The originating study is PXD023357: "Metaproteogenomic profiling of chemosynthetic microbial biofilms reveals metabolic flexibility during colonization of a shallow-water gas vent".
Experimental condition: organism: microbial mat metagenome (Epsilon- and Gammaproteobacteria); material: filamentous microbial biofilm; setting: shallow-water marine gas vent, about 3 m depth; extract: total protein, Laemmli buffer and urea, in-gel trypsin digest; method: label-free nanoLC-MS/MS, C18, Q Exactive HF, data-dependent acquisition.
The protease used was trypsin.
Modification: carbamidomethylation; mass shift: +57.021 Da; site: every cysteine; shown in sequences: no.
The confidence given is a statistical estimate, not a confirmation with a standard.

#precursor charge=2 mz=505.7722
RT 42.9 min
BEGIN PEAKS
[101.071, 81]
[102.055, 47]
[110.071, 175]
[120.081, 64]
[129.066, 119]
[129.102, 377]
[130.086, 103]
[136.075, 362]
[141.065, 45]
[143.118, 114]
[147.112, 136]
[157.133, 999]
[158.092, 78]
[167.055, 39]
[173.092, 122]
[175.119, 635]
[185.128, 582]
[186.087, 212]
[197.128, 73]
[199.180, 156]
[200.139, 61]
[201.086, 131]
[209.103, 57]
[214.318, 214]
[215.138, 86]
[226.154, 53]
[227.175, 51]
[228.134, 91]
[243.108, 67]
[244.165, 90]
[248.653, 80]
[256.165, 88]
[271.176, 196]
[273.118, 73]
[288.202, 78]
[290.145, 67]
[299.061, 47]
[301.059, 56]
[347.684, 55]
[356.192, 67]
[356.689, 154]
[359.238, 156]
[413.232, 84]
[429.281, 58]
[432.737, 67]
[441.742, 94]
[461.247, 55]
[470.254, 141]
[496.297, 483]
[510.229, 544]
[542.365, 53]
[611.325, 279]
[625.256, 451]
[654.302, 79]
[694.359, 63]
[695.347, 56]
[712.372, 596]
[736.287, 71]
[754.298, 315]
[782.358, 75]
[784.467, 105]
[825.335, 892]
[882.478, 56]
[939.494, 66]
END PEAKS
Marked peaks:
y1 +R: 175.119
y2 +I: 288.202
y3 +A: 359.238
y4 +H: 496.297
y5 +D: 611.325
y6 +T: 712.372
y6²⁺: 356.689
y7²⁺ +L: 413.232
y8 +G: 882.478
y8²⁺: 441.742
y9 +G: 939.494
y9²⁺: 470.254
b2 +AG: 129.066
b3 +G: 186.087
y2-NH3: 271.176
y6-H2O: 694.359
y6-NH3: 695.347
y6-H2O²⁺: 347.684
y8-H2O²⁺: 432.737
y9-H2O²⁺: 461.247
a2: 101.071
a3: 158.092
GGL internal: 228.134
imm. H: 110.071
Call: AGGLTDHAIR
Reliability: confident
Elemental formula: C42H71N15O14; Theoretical neutral mass: 1009.5305 Da; Precursor error: -0.6 ppm; Explained intensity: 36%; Backbone bonds with an ion: 9 of 9; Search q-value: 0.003; Measured neutral mass: 1009.530 Da